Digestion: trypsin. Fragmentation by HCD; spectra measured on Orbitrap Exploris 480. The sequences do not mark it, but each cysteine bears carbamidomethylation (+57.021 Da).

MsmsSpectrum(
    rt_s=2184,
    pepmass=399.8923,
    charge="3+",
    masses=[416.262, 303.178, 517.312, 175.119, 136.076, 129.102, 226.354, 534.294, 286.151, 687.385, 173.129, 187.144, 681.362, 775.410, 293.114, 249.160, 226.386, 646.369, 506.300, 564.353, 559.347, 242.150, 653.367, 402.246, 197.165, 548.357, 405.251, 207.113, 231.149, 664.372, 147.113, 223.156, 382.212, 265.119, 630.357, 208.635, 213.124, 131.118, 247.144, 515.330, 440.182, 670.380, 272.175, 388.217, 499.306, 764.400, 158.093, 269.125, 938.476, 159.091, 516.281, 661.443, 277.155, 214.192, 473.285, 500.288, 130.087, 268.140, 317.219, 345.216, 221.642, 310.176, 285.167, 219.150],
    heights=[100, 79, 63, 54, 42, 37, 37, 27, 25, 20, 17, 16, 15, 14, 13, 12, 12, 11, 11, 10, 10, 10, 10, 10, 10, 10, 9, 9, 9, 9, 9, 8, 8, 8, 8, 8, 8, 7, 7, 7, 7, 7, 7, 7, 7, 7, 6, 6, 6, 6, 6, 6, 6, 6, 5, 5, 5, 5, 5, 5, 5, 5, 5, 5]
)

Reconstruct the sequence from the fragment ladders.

The precursor, m/z 399.8923 with charge state 3+, has neutral mass 1196.655 Da.

y series | from C-terminus | start H2O + H+ (19.018):
y1 175.119: +156.101 = R
y2 303.178: +128.059 = Q
y3 416.262: +113.084 = L/I
y4 517.312: +101.050 = T
y5 664.372: +147.060 = F
Intact peptide (MH+) less the final y ion: 533.29 = residues left unassigned

b ladder as read from the N-terminus, with a proton (1.007) as the base:
b? 405.251: +404.244 = residues left unassigned
b? 534.294: +129.043 = E
b? 681.362: +147.068 = F

Combined: <404.244>EFTLQR. These steps give only the mass of each gap. Any L could be I.

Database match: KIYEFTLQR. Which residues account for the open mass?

The gap of 404.244 is KIY, calculated 404.242.
Its calculated mass is 1196.655 Da, and the precursor gives 1196.655.

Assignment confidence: 0.99
Matched peaks: 175.119 [y1]; 303.178 [y2]; 416.262 [y3]; 208.635 [y3++]; 517.312 [y4]; 664.372 [y5]; 405.251 [b3]; 534.294 [b4]; 681.362 [b5]; 158.093 [y1-NH3]; 285.167 [y2-H2O]; 286.151 [y2-NH3]; 500.288 [y4-NH3]; 646.369 [y5-H2O]; 775.410 [y6-H2O]; 938.476 [y7-H2O]; 516.281 [b4-H2O]; 764.400 [b6-H2O]; 214.192 [a2]; 506.300 [a4]; 653.367 [a5]; 242.150 [int. LQ]; 249.160 [int. IY-CO]; 265.119 [int. YE-CO]; 277.155 [int. IY]; 293.114 [int. YE]; 440.182 [int. YEF]; 136.076 [imm(Y)]